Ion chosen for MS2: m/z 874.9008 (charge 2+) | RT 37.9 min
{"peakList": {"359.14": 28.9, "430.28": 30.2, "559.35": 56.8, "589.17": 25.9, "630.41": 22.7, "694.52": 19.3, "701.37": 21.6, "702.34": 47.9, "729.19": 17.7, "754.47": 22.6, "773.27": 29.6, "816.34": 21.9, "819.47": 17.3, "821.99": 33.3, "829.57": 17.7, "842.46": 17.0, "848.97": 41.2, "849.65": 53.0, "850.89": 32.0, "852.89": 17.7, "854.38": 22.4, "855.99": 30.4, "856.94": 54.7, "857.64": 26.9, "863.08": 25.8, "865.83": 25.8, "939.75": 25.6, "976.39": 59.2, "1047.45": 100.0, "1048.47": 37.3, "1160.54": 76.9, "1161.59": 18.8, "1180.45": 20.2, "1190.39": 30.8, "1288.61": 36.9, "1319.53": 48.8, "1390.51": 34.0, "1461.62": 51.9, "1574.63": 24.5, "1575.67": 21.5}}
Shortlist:
1. DN(deam)MVQIAC(cam)DAAEAAIR (confidence 0.95)
Chemical formula: C70H117N21O27S2 | Theoretical neutral mass: 1747.7869 Da | Precursor error: +0.1 ppm | Intensity explained: 62% | Cleavages seen: 13 of 15 | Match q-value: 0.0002 | Protein's organism: Eubacterium limosum | Order taken from the database: D1-M3
Fragment assignments: y3 (359.14), y4 (430.28), y5 (559.35), b5 (589.17), y6 (630.41), y13++ (694.52), y7 (701.37), b6 (702.34), b7 (773.27), y8 (816.34), precursor-H2O++ (865.83), y9 (976.39), y10 (1047.45), y11 (1160.54), y11 13C (1161.59), b11 (1190.39), y12 (1288.61), b12 (1319.53), b13 (1390.51), b14 (1461.62), b15 (1574.63), b15 13C (1575.67)

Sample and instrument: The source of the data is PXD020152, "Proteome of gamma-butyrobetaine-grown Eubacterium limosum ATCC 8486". Organism(s): Eubacterium limosum. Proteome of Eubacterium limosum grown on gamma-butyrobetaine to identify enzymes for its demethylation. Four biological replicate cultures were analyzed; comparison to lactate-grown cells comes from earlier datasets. Digest: trypsin. Acquired on Orbitrap Fusion. Low-resolution MS/MS; allow 0.5 m/z on fragment masses.